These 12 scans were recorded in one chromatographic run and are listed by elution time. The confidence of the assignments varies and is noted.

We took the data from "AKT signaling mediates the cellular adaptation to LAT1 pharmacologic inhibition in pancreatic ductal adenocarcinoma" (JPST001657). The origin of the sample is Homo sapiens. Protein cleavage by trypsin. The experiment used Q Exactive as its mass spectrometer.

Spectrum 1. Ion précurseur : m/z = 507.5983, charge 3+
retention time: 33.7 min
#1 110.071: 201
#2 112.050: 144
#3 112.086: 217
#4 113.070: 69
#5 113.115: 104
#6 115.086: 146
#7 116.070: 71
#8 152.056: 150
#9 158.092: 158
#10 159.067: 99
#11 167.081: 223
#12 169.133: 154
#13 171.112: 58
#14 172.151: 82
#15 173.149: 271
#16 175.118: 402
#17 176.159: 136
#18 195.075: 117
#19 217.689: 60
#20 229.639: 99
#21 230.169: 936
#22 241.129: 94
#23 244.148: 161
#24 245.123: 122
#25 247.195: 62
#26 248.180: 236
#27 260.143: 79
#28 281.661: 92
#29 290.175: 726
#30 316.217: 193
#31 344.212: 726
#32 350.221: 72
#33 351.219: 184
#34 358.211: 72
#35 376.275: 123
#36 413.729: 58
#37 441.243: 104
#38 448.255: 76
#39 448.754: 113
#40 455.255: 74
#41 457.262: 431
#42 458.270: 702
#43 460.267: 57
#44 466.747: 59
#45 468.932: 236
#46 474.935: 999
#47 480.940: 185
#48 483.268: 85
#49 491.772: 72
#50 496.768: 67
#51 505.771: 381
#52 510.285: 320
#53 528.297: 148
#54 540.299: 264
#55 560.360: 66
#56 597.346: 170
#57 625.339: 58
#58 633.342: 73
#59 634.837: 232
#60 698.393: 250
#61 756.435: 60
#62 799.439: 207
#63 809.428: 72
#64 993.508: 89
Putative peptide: (+229.16)-NPS(+79.97)PTTRPVSR (highly likely, 90%) or (+229.16)-NPSPT(+79.97)TRPVSR (less likely, 5%)
The peaks do not settle the modification site.
Mods: a TMT 6/10/11-plex tag on the N-terminus and phosphorylation on S3 | Monoisotopic mass: 1519.7711 Da | Bonds covered: 5 of 10 | Order not shown by the fragments: P2-S3, P4-T5, T6-R7, P8-S10
Interpreted peaks (best match): 112.086: Imm-R-NH3 | 158.092: y1-NH3 | 175.118: y1 | 229.639: y4 2+ | 230.169: cleaved tag | 245.123: y2-NH3 | 316.217: a1 | 344.212: b1 | 358.211: y6 2+ | 441.243: y4-NH3 | 448.255: y8-H2O 2+ | 457.262: y8 2+ | 458.270: y4 | 474.935: prec-H3PO4 3+ | 483.268: b7-H3PO4 2+ | 491.772: y9-H3PO4 2+ | 510.285: b3-H3PO4 | 540.299: y10-H3PO4 2+ | 597.346: y5-NH3 | 698.393: y6-NH3 | 799.439: y7-NH3 | 809.428: b6-H3PO4

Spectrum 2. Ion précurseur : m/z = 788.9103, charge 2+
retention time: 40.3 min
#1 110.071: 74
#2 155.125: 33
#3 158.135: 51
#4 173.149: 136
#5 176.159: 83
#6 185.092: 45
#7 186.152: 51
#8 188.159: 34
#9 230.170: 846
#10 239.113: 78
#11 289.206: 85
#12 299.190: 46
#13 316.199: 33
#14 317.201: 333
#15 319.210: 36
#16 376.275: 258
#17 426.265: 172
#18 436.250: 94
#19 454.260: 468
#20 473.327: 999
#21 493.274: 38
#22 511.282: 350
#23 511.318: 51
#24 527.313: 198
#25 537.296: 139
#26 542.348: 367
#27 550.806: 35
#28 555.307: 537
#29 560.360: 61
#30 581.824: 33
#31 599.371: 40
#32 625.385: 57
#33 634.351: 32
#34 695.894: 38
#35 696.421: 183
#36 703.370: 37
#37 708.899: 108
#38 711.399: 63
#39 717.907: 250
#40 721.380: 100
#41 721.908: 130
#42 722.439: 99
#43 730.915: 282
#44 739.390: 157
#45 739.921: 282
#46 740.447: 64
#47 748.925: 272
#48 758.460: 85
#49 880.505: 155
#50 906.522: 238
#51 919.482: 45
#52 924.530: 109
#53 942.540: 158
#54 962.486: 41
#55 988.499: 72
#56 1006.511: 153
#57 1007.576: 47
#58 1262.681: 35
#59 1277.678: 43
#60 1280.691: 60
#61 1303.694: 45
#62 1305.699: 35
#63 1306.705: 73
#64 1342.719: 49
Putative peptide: (+229.16)-SHTPS(+79.97)PTSPK(+229.16) (less likely, 35%) or (+229.16)-SHTPSPT(+79.97)SPK(+229.16) (less likely, 30%) or (+229.16)-SHTPSPTS(+79.97)PK(+229.16) (less likely, 15%) or (+229.16)-SHT(+79.97)PSPTSPK(+229.16) (less likely, 15%)
The peaks do not settle the modification site.
Interpreted peaks (best match): 110.071: Imm-H | 185.092: int SP | 230.170: cleaved tag | 239.113: int HT | 289.206: a1 | 317.201: b1 | 376.275: y1 | 426.265: a2 | 436.250: b2-H2O | 454.260: b2 | 473.327: y2 | 527.313: a3 | 537.296: b3-H2O | 542.348: y3-H2O | 555.307: b3 | 560.360: y3 | 581.824: y9-H3PO4 2+ | 634.351: b4-H2O | 721.380: b5-H3PO4 | 739.921: prec-H3PO4 2+ | 740.447: y5-H2O | 758.460: y5 | 919.482: b7-H3PO4 | 924.530: y7-H3PO4 | 1006.511: b8-H3PO4

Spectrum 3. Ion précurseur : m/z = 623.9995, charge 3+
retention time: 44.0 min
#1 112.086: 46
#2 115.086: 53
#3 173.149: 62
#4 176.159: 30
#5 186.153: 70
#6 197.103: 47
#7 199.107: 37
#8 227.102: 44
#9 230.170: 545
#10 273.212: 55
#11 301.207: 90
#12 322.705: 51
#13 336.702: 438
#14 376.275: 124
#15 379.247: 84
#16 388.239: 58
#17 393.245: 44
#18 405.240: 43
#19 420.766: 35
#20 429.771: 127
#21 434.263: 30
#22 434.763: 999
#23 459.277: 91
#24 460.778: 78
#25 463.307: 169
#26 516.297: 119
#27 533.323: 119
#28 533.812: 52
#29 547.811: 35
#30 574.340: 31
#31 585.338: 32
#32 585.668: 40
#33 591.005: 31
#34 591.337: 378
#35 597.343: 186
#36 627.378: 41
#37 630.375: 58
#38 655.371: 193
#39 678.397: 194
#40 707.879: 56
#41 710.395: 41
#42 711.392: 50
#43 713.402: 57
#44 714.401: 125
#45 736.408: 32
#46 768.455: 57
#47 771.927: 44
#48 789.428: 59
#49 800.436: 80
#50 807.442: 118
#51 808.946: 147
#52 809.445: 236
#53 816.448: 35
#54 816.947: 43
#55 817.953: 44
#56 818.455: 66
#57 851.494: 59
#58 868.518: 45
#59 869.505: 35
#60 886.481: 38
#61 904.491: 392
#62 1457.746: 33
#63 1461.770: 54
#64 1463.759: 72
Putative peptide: (+229.16)-ASAGRLT(+79.97)PESQSK(+229.16) (almost certain, 99%)
Mods: a TMT 6/10/11-plex tag on the N-terminus, phosphorylation on T7 and a TMT 6/10/11-plex tag on K13 | Monoisotopic mass: 1868.9763 Da | Bonds covered: 11 of 12 | Order not shown by the fragments: S10-Q11
Interpreted peaks: 112.086: Imm-R-NH3 | 199.107: int PE-CO | 227.102: int PE | 230.170: cleaved tag | 273.212: a1 | 301.207: b1 | 336.702: b5 2+ | 376.275: y1 | 388.239: b2 | 393.245: b6 2+ | 434.763: b7-H3PO4 2+ | 459.277: b3 | 463.307: y2 | 516.297: b4 | 547.811: b9-H3PO4 2+ | 574.340: y3-NH3 | 591.337: prec-H3PO4 3+ | 655.371: b5-NH3 | 678.397: y4 | 736.408: y12-H3PO4 2+ | 768.455: b6-NH3 | 789.428: y5-H2O | 807.442: y5 | 868.518: b7-H3PO4 | 886.481: y6-H2O | 904.491: y6

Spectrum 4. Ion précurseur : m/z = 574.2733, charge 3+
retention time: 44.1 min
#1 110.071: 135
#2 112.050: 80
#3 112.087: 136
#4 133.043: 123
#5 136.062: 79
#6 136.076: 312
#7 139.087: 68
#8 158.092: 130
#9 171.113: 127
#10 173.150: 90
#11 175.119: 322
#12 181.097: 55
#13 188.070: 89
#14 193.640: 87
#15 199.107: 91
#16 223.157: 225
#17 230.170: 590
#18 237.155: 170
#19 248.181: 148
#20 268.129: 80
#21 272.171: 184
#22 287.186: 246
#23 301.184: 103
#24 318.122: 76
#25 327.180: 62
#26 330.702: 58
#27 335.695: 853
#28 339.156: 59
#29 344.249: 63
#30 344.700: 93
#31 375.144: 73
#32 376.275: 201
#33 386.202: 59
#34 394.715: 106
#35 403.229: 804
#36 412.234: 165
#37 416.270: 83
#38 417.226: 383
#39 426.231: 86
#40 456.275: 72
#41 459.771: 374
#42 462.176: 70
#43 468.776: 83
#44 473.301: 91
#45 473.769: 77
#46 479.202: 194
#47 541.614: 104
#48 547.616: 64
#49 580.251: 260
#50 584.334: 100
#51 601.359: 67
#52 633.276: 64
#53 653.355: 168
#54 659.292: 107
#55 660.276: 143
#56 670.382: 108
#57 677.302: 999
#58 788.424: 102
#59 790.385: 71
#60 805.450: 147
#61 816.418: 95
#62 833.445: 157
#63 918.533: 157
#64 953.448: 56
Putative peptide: (+229.16)-RSQS(+79.97)YIPTSGC(+57.02)R (almost certain, 99%)
Mods: a TMT 6/10/11-plex tag on the N-terminus, phosphorylation on S4 and carbamidomethylation on C11 | Monoisotopic mass: 1719.7967 Da | Bonds covered: 9 of 11 | Order not shown by the fragments: S9-C11
Interpreted peaks: 112.087: Imm-R-NH3 | 133.043: Imm-C(cam) | 136.076: Imm-Y | 158.092: y1-NH3 | 171.113: int PT-CO | 175.119: y1 | 181.097: int PT-H2O | 193.640: b1 2+ | 199.107: int PT | 230.170: cleaved tag | 237.155: b2 2+ | 301.184: b3 2+ | 318.122: y2-NH3 | 335.695: b4-H3PO4 2+ | 339.156: y6 2+ | 375.144: y3-NH3 | 417.226: b5-H3PO4 2+ | 456.275: b2-NH3 | 462.176: y4-NH3 | 473.301: b2 | 473.769: b6-H3PO4 2+ | 479.202: y4 | 541.614: prec-H3PO4 3+ | 580.251: y5 | 584.334: b3-NH3 | 601.359: b3 | 659.292: y6-H2O | 660.276: y6-NH3 | 670.382: b4-H3PO4 | 677.302: y6 | 790.385: y7 | 833.445: b5-H3PO4 | 953.448: y8

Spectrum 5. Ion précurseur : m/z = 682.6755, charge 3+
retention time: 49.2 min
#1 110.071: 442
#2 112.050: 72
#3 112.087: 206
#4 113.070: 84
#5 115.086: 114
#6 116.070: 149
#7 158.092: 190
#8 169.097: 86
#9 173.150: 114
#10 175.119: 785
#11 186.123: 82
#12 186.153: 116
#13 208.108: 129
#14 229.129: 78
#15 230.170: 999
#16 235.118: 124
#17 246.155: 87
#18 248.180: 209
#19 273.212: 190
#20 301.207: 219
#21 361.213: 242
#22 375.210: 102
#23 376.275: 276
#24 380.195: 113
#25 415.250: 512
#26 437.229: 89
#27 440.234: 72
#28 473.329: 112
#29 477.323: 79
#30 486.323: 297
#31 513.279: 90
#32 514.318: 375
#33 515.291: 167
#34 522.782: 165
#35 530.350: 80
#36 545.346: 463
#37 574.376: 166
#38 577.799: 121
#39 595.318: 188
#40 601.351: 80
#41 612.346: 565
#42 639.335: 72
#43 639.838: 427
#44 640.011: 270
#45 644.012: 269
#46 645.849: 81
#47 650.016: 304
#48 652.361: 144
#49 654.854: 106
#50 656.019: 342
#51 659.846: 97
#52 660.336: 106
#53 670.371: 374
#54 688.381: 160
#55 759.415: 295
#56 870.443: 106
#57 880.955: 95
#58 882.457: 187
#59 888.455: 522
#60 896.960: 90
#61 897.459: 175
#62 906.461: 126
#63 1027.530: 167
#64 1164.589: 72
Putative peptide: (+229.16)-ANVSS(+79.97)PHREFPPATAR (almost certain, 98%)
Mods: a TMT 6/10/11-plex tag on the N-terminus and phosphorylation on S5 | Monoisotopic mass: 2045.0047 Da | Bonds covered: 12 of 15 | Order not shown by the fragments: P6-H7, P12-T14
Interpreted peaks: 110.071: Imm-H | 112.087: Imm-R-NH3 | 158.092: y1-NH3 | 169.097: int PA | 175.119: y1 | 229.129: y2-NH3 | 230.170: cleaved tag | 235.118: int PH | 246.155: y2 | 273.212: a1 | 301.207: b1 | 415.250: b2 | 486.323: a3 | 514.318: b3 | 515.291: y5 | 522.782: y9 2+ | 595.318: y6-NH3 | 601.351: b4 | 612.346: y6 | 639.838: y11 2+ | 650.016: prec-H3PO4 3+ | 670.371: b5-H3PO4 | 759.415: y7 | 870.443: y8-H2O | 888.455: y8 | 1027.530: y9-NH3 | 1164.589: y10-NH3

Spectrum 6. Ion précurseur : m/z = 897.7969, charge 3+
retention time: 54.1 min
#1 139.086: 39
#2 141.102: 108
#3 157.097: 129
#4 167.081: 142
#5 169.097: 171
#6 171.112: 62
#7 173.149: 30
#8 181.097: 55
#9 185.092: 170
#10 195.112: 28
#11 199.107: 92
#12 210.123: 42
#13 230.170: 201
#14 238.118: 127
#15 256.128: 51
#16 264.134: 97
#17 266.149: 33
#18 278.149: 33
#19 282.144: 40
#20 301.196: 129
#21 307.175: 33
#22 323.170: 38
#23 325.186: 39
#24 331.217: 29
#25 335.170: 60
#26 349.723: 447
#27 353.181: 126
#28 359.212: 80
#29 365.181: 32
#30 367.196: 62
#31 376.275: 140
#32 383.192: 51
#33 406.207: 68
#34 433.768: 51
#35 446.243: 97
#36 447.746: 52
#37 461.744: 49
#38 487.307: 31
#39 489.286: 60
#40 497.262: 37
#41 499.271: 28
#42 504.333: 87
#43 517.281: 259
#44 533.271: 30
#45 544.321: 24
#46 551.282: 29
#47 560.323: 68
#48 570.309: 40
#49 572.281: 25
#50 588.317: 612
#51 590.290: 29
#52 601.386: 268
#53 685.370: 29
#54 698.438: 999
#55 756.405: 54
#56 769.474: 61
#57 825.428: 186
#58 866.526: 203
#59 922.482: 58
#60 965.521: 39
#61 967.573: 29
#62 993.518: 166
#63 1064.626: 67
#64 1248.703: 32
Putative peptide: (+229.16)-ESAAPAS(+79.97)PAPSPAPSPTPAPPQK(+229.16) (almost certain, 99%)
Mods: a TMT 6/10/11-plex tag on the N-terminus, phosphorylation on S7 and a TMT 6/10/11-plex tag on K23 | Monoisotopic mass: 2690.3722 Da | Bonds covered: 15 of 22 | Order not shown by the fragments: S7-A13, P14-S15
Interpreted peaks: 141.102: int AP-CO | 157.097: int PS-CO | 167.081: int PS-H2O | 169.097: int AP | 171.112: int PT-CO | 181.097: int PT-H2O | 185.092: int PS | 195.112: int PP | 199.107: int PT | 230.170: cleaved tag | 238.118: int APS-H2O | 256.128: int APS | 264.134: int PSP-H2O | 266.149: int PAP | 282.144: int PSP | 301.196: y3 2+ | 323.170: int PPQ | 331.217: a1 | 349.723: y4 2+ | 353.181: int PAPS | 359.212: b1 | 367.196: int PTPA | 376.275: y1 | 383.192: int PSPT | 433.768: y6 2+ | 446.243: b2 | 487.307: y2-NH3 | 489.286: a3 | 499.271: b3-H2O | 504.333: y2 | 517.281: b3 | 551.282: int PAPSPT | 560.323: a4 | 570.309: b4-H2O | 588.317: b4 | 601.386: y3 | 685.370: b5 | 698.438: y4 | 756.405: b6 | 769.474: y5 | 825.428: b7-H3PO4 | 866.526: y6 | 922.482: b8-H3PO4 | 967.573: y7 | 993.518: b9-H3PO4 | 1064.626: y8 | 1248.703: y10

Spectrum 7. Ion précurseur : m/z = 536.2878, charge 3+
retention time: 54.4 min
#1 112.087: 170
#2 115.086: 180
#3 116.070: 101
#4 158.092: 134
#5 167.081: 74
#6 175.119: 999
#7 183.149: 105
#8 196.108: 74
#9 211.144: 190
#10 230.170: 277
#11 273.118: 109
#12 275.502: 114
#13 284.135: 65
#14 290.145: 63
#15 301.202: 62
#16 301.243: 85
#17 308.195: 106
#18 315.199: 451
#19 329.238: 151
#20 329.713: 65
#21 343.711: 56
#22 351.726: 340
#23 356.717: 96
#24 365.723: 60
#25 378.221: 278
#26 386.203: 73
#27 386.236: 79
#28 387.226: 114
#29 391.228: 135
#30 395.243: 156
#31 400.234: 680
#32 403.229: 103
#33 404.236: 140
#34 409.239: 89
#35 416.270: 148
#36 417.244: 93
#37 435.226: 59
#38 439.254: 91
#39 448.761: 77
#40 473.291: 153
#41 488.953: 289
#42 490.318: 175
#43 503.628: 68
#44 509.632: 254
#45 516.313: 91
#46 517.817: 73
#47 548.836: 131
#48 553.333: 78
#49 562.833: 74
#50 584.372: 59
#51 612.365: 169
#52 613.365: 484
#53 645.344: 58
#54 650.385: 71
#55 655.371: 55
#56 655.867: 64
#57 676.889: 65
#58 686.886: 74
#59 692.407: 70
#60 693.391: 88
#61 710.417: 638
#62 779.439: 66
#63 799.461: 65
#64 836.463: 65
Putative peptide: (+229.16)-VSGRTS(+79.97)PPLLDR (highly likely, 95%)
Mods: a TMT 6/10/11-plex tag on the N-terminus and phosphorylation on S6 | Monoisotopic mass: 1605.8443 Da | Bonds covered: 11 of 11 | Order not shown by the fragments: none
Interpreted peaks: 112.087: Imm-R-NH3 | 158.092: y1-NH3 | 175.119: y1 | 183.149: int PL-CO | 211.144: int PL | 230.170: cleaved tag | 273.118: y2-NH3 | 290.145: y2 | 301.243: a1 | 308.195: int PPL | 315.199: b4 2+ | 329.238: b1 | 356.717: b5-H2O 2+ | 365.723: b5 2+ | 386.203: y3-NH3 | 400.234: b6-H3PO4 2+ | 403.229: y3 | 416.270: b2 | 439.254: int PLLD | 448.761: b7-H3PO4 2+ | 473.291: b3 | 503.628: prec-H3PO4 3+ | 516.313: y4 | 612.365: b4-NH3 | 613.365: y5 | 692.407: y6-H2O | 693.391: y6-NH3 | 710.417: y6 | 779.439: y7-H3PO4 | 799.461: b6-H3PO4

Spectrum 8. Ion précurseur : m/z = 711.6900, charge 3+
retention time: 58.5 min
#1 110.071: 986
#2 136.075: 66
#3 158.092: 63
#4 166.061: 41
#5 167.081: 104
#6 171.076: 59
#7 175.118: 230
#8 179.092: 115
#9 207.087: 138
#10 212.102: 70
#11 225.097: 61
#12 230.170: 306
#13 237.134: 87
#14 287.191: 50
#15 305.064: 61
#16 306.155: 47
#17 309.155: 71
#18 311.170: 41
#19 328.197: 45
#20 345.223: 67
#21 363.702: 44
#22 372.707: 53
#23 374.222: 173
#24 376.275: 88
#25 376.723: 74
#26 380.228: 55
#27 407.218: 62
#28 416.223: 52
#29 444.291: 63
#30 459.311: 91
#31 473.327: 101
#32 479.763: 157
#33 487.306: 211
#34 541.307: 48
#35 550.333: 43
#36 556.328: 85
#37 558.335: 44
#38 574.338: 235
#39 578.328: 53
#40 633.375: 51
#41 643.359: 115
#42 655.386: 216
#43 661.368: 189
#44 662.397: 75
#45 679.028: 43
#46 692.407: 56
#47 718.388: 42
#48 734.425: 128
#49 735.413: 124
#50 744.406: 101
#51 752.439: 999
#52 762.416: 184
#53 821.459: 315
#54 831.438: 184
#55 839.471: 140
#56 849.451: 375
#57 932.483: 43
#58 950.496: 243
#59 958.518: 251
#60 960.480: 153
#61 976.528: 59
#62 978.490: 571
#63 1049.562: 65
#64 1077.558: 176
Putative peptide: (+229.16)-GSISSTSEVHS(+79.97)PPNVGLR (almost certain, 98%)
Mods: a TMT 6/10/11-plex tag on the N-terminus and phosphorylation on S11 | Monoisotopic mass: 2132.0466 Da | Bonds covered: 15 of 17 | Order not shown by the fragments: H10-S11, G16-L17
Interpreted peaks: 110.071: Imm-H | 158.092: y1-NH3 | 175.118: y1 | 212.102: int PN | 230.170: cleaved tag | 237.134: int VH | 287.191: b1 | 305.064: int HS(+79.97) | 309.155: int PPN | 311.170: int PNV | 328.197: y6 2+ | 345.223: y3 | 374.222: b2 | 376.723: y7 2+ | 444.291: y4 | 459.311: a3 | 479.763: y9-H3PO4 2+ | 487.306: b3 | 541.307: y5-NH3 | 556.328: b4-H2O | 558.335: y5 | 574.338: b4 | 578.328: int PPNVGL | 633.375: a5 | 643.359: b5-H2O | 655.386: y6 | 661.368: b5 | 679.028: prec-H3PO4 3+ | 734.425: a6 | 735.413: y7-NH3 | 744.406: b6-H2O | 752.439: y7 | 762.416: b6 | 821.459: y8-H3PO4 | 831.438: b7-H2O | 849.451: b7 | 950.496: a8 | 958.518: y9-H3PO4 | 960.480: b8-H2O | 978.490: b8 | 1049.562: a9 | 1077.558: b9

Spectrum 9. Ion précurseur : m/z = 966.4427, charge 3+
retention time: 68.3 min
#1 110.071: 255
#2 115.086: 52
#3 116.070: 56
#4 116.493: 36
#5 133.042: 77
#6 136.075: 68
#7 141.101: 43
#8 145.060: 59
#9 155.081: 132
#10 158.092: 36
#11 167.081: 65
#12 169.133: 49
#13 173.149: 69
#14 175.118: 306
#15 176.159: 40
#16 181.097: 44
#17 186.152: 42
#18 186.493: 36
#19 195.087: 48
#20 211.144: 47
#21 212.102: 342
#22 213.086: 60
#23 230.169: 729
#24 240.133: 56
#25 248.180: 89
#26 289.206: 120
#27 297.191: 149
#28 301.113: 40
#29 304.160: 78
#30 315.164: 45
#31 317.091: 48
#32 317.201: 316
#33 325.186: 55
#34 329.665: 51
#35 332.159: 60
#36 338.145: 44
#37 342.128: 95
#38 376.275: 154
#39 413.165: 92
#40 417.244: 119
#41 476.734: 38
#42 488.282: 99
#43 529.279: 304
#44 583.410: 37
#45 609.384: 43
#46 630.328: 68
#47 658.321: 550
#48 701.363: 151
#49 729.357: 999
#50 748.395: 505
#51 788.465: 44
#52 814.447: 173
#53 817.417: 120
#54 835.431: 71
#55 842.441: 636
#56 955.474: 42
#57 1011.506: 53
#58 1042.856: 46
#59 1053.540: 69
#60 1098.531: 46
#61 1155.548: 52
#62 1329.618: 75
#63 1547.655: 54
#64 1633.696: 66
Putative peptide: (+229.16)-SPDEALPGGLSGC(+57.02)SSGSGHS(+79.97)PYALER (highly likely, 85%)
Mods: a TMT 6/10/11-plex tag on the N-terminus, carbamidomethylation on C13 and phosphorylation on S20 | Monoisotopic mass: 2896.2902 Da | Bonds covered: 11 of 25 | Order not shown by the fragments: P2-D3, P7-G9, L10-S20, P21-Y22
Interpreted peaks: 110.071: Imm-H | 133.042: Imm-C(cam) | 136.075: Imm-Y | 145.060: int SG | 155.081: int PG | 158.092: y1-NH3 | 175.118: y1 | 195.087: int GH | 211.144: int LP | 212.102: int PGG | 213.086: int PD | 230.169: cleaved tag | 289.206: a1 | 304.160: y2 | 315.164: int GGLS | 317.201: b1 | 325.186: int LPGG | 332.159: int PYA | 342.128: int PDE | 413.165: int PDEA | 417.244: y3 | 488.282: y4 | 529.279: b3 | 630.328: a4 | 658.321: b4 | 701.363: a5 | 729.357: b5 | 748.395: y6 | 814.447: a6 | 817.417: y7-H3PO4 | 842.441: b6 | 1053.540: b9 | 1098.531: y10-H3PO4 | 1155.548: y11-H3PO4 | 1329.618: y13-H3PO4 | 1633.696: y16-H3PO4

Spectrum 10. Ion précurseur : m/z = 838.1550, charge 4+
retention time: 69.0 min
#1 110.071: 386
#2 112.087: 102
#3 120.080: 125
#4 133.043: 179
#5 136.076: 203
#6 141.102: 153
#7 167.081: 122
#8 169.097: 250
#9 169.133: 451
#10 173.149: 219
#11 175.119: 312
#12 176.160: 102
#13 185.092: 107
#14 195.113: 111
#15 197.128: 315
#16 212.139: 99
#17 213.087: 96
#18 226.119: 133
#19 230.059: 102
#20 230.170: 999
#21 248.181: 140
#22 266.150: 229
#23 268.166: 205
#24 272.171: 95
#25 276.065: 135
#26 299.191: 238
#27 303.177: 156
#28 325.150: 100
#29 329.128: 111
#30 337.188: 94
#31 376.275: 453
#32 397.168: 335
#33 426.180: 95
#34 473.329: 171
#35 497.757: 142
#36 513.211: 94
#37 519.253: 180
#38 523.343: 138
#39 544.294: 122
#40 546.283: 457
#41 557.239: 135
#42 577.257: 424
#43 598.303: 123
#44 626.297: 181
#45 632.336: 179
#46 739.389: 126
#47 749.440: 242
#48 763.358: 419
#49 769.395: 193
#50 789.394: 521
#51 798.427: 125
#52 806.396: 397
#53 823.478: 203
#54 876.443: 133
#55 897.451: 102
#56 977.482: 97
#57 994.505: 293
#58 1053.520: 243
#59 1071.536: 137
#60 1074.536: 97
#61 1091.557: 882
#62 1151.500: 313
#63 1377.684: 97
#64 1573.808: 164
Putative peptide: (+229.16)-S(+79.97)PTPALC(+57.02)DPPAC(+57.02)SLPVASQPPQHLSEAGR (almost certain, 99%)
Mods: a TMT 6/10/11-plex tag on the N-terminus, phosphorylation on S1, carbamidomethylation on C7 and carbamidomethylation on C12 | Monoisotopic mass: 3348.5835 Da | Bonds covered: 14 of 28 | Order not shown by the fragments: P2-A5, C7-D8, P9-L14, P15-V16, A17-Q19, S25-E26, A27-G28
Interpreted peaks: 110.071: Imm-H | 112.087: Imm-R-NH3 | 133.043: Imm-C(cam) | 175.119: y1 | 230.170: cleaved tag | 266.150: int PPA | 268.166: int PVA | 303.177: y3 | 329.128: int PAC(+57.02) | 397.168: b1 | 426.180: int PPAC(+57.02) | 497.757: y9 2+ | 513.211: int PPAC(+57.02)S | 519.253: y5 | 546.283: y10 2+ | 557.239: int PALC(+57.02)D | 577.257: b3-H2O | 626.297: int PPAC(+57.02)SL | 632.336: y6 | 763.358: b5 | 769.395: y7 | 876.443: b6 | 897.451: y8 | 977.482: y9-NH3 | 994.505: y9 | 1053.520: b8-H3PO4 | 1074.536: y10-NH3 | 1091.557: y10 | 1151.500: b8 | 1377.684: y13 | 1573.808: y15

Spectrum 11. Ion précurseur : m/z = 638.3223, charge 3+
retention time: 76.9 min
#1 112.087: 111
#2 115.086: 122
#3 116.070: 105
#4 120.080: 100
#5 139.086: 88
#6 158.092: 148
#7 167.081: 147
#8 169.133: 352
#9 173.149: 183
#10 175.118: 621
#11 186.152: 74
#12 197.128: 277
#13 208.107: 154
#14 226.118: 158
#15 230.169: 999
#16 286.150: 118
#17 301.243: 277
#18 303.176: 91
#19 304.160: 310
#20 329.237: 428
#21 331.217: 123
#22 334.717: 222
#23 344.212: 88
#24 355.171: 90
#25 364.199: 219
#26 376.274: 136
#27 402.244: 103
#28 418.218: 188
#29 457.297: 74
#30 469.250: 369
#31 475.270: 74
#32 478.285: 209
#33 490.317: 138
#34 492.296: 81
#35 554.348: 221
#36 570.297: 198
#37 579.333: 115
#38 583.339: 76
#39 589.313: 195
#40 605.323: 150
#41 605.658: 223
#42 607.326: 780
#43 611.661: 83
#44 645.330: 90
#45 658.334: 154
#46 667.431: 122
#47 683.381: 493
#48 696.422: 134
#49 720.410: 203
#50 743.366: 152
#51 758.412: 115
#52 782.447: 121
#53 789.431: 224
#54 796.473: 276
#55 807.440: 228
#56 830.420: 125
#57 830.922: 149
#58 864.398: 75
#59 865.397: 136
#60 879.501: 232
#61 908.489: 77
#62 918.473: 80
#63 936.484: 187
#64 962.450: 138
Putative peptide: (+229.16)-TFEISEPVITPS(+79.97)QR (more likely than not, 80%) or (+229.16)-TFEISEPVIT(+79.97)PSQR (less likely, 5%)
The peaks do not settle the modification site.
Interpreted peaks (best match): 112.087: Imm-R-NH3 | 120.080: Imm-F | 158.092: y1-NH3 | 169.133: int PV-CO | 175.118: y1 | 197.128: int PV | 230.169: cleaved tag | 286.150: y2-NH3 | 303.176: y2 | 331.217: b1 | 469.250: y4-H3PO4 | 478.285: b2 | 570.297: y5-H3PO4 | 579.333: a3 | 589.313: b3-H2O | 605.658: prec-H3PO4 3+ | 607.326: b3 | 683.381: y6-H3PO4 | 720.410: b4 | 782.447: y7-H3PO4 | 789.431: b5-H2O | 807.440: b5 | 879.501: y8-H3PO4 | 908.489: a6 | 918.473: b6-H2O | 936.484: b6

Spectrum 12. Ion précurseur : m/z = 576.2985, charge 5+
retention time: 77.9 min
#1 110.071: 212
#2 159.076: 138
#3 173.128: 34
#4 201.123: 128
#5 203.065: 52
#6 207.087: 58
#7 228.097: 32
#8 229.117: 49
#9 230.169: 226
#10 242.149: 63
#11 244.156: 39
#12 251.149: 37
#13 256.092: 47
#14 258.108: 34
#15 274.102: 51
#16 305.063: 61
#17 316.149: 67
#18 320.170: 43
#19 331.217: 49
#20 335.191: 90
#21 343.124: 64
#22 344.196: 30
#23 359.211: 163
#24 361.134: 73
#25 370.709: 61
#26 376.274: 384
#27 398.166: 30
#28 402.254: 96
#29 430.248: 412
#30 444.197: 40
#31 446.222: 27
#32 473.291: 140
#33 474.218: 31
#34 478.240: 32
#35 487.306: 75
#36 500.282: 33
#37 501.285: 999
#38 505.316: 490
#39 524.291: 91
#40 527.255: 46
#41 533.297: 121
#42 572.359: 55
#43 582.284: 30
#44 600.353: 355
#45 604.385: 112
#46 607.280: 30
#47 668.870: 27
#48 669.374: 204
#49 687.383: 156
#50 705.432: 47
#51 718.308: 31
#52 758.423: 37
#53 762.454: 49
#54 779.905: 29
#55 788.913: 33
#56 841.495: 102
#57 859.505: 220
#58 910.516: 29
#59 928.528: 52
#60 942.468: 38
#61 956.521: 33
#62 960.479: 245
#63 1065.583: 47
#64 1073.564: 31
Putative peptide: (+229.16)-EAAVSASDILQESAIHS(+79.97)PGTVEK(+229.16) (almost certain, 99%)
Mods: a TMT 6/10/11-plex tag on the N-terminus, phosphorylation on S17 and a TMT 6/10/11-plex tag on K23 | Monoisotopic mass: 2876.4574 Da | Bonds covered: 15 of 22 | Order not shown by the fragments: S7-D8, L10-I15, H16-S17
Interpreted peaks: 110.071: Imm-H | 159.076: int SA | 173.128: int TV-CO | 201.123: int TV | 203.065: int SD | 229.117: int DI | 230.169: cleaved tag | 242.149: int LQ | 244.156: y2-H2O 2+ | 251.149: int IH | 256.092: int ASD-H2O | 258.108: int QE | 274.102: int ASD | 305.063: int HS(+79.97) | 316.149: int SDI | 331.217: a1 | 359.211: b1 | 361.134: int SASD | 376.274: y1 | 402.254: a2 | 430.248: b2 | 473.291: a3 | 487.306: y2-H2O | 501.285: b3 | 505.316: y2 | 533.297: y8-H3PO4 2+ | 572.359: a4 | 582.284: y8 2+ | 600.353: b4 | 604.385: y3 | 668.870: y11-H3PO4 2+ | 669.374: b5-H2O | 687.383: b5 | 705.432: y4 | 758.423: b6 | 762.454: y5 | 841.495: y6-H2O | 859.505: y6 | 928.528: y7-H3PO4 | 942.468: b8-H2O | 960.479: b8 | 1065.583: y8-H3PO4 | 1073.564: b9